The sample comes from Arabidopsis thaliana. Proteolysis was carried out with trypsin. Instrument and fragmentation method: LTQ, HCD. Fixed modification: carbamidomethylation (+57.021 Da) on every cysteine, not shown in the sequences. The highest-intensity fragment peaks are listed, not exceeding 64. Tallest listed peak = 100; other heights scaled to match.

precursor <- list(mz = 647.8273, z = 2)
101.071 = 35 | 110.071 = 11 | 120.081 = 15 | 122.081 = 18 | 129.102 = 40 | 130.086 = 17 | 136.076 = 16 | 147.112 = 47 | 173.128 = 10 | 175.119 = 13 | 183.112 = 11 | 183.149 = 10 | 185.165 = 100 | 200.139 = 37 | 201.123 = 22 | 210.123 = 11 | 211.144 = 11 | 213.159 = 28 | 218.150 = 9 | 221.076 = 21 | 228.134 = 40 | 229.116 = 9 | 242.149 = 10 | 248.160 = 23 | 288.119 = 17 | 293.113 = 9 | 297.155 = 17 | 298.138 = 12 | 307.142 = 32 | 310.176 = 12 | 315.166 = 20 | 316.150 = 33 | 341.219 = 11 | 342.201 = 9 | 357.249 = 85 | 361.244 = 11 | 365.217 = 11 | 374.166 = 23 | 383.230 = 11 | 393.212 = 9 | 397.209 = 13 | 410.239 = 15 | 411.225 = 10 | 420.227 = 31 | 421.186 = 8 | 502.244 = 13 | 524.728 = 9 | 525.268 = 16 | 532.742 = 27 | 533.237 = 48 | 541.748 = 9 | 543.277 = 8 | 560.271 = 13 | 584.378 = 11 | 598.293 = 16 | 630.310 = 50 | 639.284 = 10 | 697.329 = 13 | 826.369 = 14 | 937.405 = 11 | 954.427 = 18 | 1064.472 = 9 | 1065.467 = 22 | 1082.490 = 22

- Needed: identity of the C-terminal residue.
  Residue: lysine (K).

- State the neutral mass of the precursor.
  Take the m/z, subtract 1.00728, multiply what remains by 2, and you get 1293.640 Da.

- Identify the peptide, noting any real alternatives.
  VIQQEHYSYK, 0.99

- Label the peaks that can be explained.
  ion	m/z
y1	147.112
y2	310.176
y3	397.209
y4	560.271
y5	697.329
y6	826.369
y7	954.427
y8	1082.490
y8++	541.748
y9++	598.293
b2	213.159
b3	341.219
y1-H2O	129.102
y1-NH3	130.086
y7-NH3	937.405
y8-H2O	1064.472
y8-NH3	1065.467
y8-H2O++	532.742
y8-NH3++	533.237
a2	185.165
imm(Q)	101.071
imm(H)	110.071
imm(Y)	136.076

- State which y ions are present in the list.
  y1, y2, y3, y4, y5, y6, y7, y8 and y9.

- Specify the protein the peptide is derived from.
  Eukaryotic translation initiation factor 3 subunit E (TIF3E1, Q9C5Z3), residues 278 to 287.